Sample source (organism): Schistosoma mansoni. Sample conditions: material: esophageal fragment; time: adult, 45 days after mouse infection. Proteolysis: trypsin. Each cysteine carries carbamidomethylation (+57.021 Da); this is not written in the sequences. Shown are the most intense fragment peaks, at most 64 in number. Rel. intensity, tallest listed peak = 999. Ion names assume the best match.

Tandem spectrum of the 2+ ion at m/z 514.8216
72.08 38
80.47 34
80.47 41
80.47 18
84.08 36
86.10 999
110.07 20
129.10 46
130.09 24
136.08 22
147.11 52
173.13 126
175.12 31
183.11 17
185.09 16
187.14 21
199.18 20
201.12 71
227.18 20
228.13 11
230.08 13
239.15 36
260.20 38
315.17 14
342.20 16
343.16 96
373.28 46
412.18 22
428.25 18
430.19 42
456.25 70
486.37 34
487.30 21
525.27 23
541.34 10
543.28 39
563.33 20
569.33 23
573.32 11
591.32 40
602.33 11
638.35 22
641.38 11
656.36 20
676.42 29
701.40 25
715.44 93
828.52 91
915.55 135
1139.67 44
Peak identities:
  84.08 immonium K-NH3
  86.10 immonium L/I
  129.10 y1-H2O+
  130.09 y1-NH3+
  147.11 y1+
  173.13 a2+
  183.11 b2-H2O+
  199.18 internal-IL-CO
  201.12 b2+
  227.18 internal-IL
  228.13 internal-LN
  230.08 internal-ND
  260.20 y2+
  315.17 internal-SLN
  342.20 internal-DIL
  343.16 internal-LND
  373.28 y3+
  428.25 b4+
  430.19 internal-SLND
  456.25 internal-LNDI
  486.37 y4+
  525.27 b5-H2O+
  543.28 b5+
  638.35 b6-H2O+
  656.36 b6+
  715.44 y6+
  828.52 y7+
  915.55 y8+
Best candidate: ISLNDILIK
Estimated confidence: high, 99%
Molecular formula: C47H85N11O14 | Monoisotopic mass: 1027.6277 Da | Share of listed intensity explained: 80% | Stretches of unproven order: none